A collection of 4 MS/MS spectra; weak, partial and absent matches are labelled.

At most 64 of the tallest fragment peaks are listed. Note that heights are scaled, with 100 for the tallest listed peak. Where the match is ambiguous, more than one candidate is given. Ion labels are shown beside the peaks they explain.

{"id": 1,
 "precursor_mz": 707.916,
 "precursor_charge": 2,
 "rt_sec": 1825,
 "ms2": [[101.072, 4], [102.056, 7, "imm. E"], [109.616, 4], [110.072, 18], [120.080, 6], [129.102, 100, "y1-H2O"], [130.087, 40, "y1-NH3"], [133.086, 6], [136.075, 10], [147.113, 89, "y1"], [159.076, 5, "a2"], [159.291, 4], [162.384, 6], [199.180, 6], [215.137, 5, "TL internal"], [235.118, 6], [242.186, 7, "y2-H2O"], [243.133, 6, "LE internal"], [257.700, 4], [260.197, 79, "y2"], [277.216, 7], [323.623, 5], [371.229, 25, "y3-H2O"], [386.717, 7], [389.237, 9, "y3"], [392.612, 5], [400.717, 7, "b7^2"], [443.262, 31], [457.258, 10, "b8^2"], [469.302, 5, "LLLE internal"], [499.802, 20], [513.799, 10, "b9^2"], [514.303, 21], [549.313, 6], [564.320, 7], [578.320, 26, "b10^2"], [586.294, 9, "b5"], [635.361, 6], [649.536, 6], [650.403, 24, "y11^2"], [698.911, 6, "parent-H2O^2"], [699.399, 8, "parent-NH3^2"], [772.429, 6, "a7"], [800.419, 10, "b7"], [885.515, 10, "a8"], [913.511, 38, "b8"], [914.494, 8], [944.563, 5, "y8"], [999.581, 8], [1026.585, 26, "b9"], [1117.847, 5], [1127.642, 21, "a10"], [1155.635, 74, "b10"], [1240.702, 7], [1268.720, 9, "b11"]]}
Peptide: DAKRDTLLLELK
Estimated probability: 99%
Modifications: none; Bond coverage: 8 of 11

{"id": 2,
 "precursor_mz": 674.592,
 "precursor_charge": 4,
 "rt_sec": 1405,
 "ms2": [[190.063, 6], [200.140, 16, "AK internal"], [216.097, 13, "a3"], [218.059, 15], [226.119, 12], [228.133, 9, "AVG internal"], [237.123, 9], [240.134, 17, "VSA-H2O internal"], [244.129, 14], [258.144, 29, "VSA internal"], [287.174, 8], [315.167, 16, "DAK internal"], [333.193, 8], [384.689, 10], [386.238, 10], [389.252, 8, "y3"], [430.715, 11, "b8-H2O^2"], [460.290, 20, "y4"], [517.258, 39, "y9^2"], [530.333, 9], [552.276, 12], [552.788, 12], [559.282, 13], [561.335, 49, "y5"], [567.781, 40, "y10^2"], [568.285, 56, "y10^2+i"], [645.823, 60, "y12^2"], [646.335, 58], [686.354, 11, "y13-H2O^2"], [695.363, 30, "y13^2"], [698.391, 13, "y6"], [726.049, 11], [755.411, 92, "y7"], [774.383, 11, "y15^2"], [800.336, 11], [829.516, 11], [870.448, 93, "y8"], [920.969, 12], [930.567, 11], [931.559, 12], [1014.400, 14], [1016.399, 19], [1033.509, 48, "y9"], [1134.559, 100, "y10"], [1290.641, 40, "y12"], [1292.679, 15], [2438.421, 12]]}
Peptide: GDAKKYSQGNVSAVGVTYDGHTALTR
Estimated probability: 90%
Modifications: none; Bond coverage: 11 of 25

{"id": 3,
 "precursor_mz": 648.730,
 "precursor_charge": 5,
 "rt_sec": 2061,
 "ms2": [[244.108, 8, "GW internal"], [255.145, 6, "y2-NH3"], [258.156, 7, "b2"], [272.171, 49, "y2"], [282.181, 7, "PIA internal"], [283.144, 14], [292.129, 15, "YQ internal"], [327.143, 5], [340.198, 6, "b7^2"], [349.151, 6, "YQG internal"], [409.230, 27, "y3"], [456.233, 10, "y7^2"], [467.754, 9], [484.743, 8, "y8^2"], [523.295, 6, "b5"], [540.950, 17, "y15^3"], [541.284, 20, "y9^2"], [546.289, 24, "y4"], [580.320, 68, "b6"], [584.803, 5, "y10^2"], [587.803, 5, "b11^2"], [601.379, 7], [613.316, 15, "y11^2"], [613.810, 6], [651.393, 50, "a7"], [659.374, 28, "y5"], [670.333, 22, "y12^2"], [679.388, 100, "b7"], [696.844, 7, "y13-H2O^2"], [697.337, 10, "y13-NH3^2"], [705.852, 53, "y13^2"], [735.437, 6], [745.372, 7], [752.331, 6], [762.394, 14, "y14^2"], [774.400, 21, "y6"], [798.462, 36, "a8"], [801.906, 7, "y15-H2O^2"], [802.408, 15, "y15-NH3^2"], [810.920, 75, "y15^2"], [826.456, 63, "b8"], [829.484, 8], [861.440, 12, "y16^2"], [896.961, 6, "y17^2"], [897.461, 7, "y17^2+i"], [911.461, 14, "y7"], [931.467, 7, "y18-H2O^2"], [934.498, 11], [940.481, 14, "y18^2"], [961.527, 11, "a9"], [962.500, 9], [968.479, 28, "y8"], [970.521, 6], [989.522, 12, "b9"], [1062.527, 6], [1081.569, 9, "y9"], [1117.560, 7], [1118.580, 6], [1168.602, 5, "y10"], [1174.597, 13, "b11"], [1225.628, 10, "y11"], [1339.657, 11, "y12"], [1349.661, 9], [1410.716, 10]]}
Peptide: RTPPAGVFYQGWSATPIANGSLGHDIHHPR
Estimated probability: 99%
Modifications: none; Bond coverage: 24 of 29

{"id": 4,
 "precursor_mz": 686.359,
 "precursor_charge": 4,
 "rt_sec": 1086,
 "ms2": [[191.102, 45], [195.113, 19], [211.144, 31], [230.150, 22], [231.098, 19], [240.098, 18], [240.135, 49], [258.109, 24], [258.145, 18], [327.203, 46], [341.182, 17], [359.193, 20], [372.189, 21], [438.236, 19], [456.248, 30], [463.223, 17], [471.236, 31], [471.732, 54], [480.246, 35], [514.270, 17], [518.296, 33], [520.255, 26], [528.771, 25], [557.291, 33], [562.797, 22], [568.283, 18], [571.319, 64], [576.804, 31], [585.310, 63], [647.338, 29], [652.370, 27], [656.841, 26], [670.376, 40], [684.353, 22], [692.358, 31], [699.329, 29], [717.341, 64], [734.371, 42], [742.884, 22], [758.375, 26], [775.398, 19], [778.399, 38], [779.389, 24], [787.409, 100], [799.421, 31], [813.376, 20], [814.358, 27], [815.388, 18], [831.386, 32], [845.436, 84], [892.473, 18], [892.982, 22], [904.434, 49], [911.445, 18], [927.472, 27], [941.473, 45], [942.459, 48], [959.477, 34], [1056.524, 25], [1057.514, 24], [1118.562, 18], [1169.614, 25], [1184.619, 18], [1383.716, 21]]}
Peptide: unidentified

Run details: The enzyme used for digestion was trypsin. Setup: Q Exactive, HCD.